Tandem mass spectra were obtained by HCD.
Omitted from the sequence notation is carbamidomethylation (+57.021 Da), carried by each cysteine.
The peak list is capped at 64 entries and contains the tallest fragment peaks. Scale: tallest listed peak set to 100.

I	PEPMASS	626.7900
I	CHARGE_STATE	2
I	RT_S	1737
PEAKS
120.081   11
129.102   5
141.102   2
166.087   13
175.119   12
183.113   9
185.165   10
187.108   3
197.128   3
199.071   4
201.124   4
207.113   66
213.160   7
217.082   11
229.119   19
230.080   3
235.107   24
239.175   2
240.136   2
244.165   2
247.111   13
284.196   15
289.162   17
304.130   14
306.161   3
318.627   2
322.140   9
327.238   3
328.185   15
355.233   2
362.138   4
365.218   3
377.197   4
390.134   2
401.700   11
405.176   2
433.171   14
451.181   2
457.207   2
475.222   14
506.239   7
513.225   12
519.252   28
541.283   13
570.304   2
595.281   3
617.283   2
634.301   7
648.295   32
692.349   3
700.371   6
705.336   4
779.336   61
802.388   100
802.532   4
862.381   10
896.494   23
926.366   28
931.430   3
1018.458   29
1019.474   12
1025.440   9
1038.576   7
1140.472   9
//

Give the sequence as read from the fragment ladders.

The neutral mass calculated from the precursor m/z 626.7900 and charge 2+ is 1251.565 Da.

Stepping through the y ions from the C-terminus, beginning from water plus a proton (19.018):
y1 175.119: +156.101 = R
y2 306.161: +131.042 = M
y3 377.197: +71.036 = A
y4 506.239: +129.042 = a gap consistent with E
y5 634.301: +128.062 = Q
y6 705.336: +71.035 = A
y7 802.388: +97.052 = P
y8 931.430: +129.042 = E
y9 1018.458: +87.028 = S
The whole peptide (MH+) lies 234.11 above the last y ion, matching maybe A + Y, or F + S, or H + P; order not shown

For the b series, read from the N-terminus and start from a proton (1.007):
b2 235.107: +234.100 = maybe A + Y, or F + S, or H + P; order not shown
b3 322.140: +87.033 = S
b4 451.181: +129.041 = E

So far the sequence reads <234.100>SEPAQ<129.042>AMR, with masses in place of the unread parts.

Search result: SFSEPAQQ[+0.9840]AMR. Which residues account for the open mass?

Gap 234.100 -> SF (234.100)
Gap 129.042 -> Q[+0.9840] (129.043)
The peptide's calculated mass is 1251.555 Da.

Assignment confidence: very likely, 90%
Fragment annotation: {"802.388": "y7", "207.113": "a2", "1018.458": "y9", "235.107": "b2", "433.171": "b4-H2O", "304.130": "b3-H2O", "175.119": "y1", "401.700": "y7²⁺", "217.082": "SE internal", "120.081": "imm(F)", "322.140": "b3", "506.239": "y4", "634.301": "y5", "377.197": "y3", "199.071": "SE-H2O internal", "705.336": "y6", "306.161": "y2", "931.430": "y8", "451.181": "b4"}